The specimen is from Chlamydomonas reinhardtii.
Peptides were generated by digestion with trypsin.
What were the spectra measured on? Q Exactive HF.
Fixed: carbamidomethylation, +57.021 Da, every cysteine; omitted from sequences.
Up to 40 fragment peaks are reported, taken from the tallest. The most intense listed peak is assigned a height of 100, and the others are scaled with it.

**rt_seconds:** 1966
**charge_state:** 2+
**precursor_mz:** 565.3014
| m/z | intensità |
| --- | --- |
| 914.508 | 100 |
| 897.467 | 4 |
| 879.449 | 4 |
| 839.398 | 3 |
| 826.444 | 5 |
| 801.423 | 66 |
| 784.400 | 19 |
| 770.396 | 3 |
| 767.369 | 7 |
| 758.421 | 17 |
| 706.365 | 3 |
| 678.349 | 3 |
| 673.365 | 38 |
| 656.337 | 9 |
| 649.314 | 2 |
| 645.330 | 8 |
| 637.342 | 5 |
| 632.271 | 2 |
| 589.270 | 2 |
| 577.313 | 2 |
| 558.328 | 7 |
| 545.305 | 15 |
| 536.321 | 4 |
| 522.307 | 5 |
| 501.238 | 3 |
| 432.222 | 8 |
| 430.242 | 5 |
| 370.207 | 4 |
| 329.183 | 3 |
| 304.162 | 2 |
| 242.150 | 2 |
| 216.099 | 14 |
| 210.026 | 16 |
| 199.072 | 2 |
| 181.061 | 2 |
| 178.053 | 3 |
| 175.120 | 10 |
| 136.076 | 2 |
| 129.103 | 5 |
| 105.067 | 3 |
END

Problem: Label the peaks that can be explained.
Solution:
mz,ion
175.120,y1
304.162,y2
432.222,y3
545.305,y4
673.365,y5
801.423,y6
914.508,y7
216.099,b2
329.183,b3
826.444,b7
656.337,y5-NH3
784.400,y6-NH3
199.072,b2-NH3
242.150,int. QL
370.207,int. QLQ

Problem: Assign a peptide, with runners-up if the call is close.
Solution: SQLQQLQER, probability 99%

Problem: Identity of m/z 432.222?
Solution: m/z 432.222 is labelled y3, which refers to the last 3 residues (QER), charge 1+.

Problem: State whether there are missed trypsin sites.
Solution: None were missed.